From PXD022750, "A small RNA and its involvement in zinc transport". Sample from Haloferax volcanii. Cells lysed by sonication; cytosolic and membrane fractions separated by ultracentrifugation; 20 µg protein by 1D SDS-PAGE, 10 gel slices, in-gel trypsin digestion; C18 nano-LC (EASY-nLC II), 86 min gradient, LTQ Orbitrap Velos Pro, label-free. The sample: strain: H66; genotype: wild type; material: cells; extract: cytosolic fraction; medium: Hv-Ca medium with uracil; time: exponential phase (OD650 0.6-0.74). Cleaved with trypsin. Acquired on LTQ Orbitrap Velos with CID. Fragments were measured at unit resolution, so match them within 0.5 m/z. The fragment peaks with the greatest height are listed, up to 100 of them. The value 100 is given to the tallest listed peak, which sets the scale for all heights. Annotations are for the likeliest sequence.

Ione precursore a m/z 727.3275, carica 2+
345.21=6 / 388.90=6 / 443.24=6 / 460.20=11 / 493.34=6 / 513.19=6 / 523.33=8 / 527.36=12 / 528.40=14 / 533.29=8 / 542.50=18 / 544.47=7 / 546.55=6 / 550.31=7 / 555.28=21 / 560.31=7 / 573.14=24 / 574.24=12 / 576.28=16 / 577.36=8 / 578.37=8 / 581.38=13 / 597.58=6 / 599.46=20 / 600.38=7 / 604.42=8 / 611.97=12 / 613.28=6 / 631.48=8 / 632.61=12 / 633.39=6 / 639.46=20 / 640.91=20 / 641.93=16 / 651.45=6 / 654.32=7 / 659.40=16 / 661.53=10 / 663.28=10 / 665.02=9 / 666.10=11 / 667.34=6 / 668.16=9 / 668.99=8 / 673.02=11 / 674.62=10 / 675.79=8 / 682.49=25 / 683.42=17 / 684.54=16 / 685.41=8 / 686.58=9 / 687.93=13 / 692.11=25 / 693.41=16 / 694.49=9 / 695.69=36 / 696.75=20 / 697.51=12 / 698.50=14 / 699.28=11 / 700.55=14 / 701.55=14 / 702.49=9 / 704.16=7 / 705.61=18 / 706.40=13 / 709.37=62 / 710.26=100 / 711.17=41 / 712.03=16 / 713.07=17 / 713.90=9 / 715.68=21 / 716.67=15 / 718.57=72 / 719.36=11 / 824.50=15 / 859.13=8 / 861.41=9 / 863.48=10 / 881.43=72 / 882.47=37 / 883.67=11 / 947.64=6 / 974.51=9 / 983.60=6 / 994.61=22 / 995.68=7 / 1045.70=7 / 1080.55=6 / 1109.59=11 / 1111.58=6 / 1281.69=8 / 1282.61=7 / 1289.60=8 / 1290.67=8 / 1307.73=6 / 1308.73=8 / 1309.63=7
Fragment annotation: 576.28 is y5; 824.50 is y7; 881.43 is y8; 994.61 is y9; 1109.59 is y10; 1281.69 is y12; 692.11 is y13++; 345.21 is b4; 460.20 is b5; 573.14 is b6; 1080.55 is b11; 1307.73 is b13; 1289.60 is b13-H2O; 555.28 is b6-H2O or y10++; 718.57 is parent-H2O++; 577.36 is y5 isotope; 882.47 is y8 isotope; 995.68 is y9 isotope; 1282.61 is y12 isotope
Assignment: ATGDDLGTM(ox)SDQVK
Confidence: 0.99
Could also be: none found
Elemental formula: C57H96N16O26S
Explained intensity: 26%
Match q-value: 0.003
Measured neutral mass: 1452.640 Da